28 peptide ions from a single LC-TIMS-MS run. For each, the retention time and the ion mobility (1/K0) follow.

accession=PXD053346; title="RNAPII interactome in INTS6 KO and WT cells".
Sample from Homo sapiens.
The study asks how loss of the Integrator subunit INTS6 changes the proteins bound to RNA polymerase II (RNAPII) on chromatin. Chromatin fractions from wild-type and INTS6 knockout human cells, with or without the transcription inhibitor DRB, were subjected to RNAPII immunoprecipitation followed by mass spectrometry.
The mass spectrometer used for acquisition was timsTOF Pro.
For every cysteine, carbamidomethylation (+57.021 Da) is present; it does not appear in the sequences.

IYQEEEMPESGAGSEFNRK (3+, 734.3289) RT 17.3 min; 1/K0 = 0.957
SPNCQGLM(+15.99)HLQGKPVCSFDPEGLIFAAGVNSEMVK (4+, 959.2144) RT 36.5 min; 1/K0 = 0.939
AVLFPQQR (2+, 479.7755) RT 19.5 min; 1/K0 = 0.822
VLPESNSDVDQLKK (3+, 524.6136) RT 14.2 min; 1/K0 = 0.795
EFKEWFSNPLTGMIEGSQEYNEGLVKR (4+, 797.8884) RT 39.4 min; 1/K0 = 0.929
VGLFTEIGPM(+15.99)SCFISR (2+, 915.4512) RT 36.8 min; 1/K0 = 1.090
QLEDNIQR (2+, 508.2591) RT 11.4 min; 1/K0 = 0.822
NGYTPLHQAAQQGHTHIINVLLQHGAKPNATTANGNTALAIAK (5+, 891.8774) RT 25.1 min; 1/K0 = 1.026
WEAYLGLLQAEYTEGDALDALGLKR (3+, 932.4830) RT 42.7 min; 1/K0 = 1.095
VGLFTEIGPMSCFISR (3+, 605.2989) RT 42.6 min; 1/K0 = 0.847
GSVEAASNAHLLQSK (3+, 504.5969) RT 14.0 min; 1/K0 = 0.792
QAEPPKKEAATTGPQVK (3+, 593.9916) RT 6.8 min; 1/K0 = 0.828
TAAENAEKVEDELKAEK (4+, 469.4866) RT 18.5 min; 1/K0 = 0.763
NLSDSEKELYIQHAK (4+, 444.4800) RT 16.4 min; 1/K0 = 0.764
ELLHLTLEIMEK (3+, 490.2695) RT 35.5 min; 1/K0 = 0.786
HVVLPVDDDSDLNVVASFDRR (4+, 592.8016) RT 31.1 min; 1/K0 = 0.899
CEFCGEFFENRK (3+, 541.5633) RT 22.3 min; 1/K0 = 0.820
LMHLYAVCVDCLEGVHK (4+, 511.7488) RT 27.7 min; 1/K0 = 0.786
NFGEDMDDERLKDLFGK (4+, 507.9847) RT 29.9 min; 1/K0 = 0.803
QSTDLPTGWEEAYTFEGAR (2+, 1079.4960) RT 33.2 min; 1/K0 = 1.165
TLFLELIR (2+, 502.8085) RT 39.1 min; 1/K0 = 0.851
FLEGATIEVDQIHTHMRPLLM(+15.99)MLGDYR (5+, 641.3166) RT 41.9 min; 1/K0 = 0.924
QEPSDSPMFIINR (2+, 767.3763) RT 29.1 min; 1/K0 = 0.985
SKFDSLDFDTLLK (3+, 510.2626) RT 33.8 min; 1/K0 = 0.759
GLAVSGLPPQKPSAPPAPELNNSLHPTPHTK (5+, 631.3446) RT 22.2 min; 1/K0 = 0.876
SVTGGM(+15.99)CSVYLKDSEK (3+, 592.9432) RT 13.9 min; 1/K0 = 0.834
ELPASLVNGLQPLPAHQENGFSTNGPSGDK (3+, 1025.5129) RT 31.4 min; 1/K0 = 1.024
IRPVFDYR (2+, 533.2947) RT 19.2 min; 1/K0 = 0.850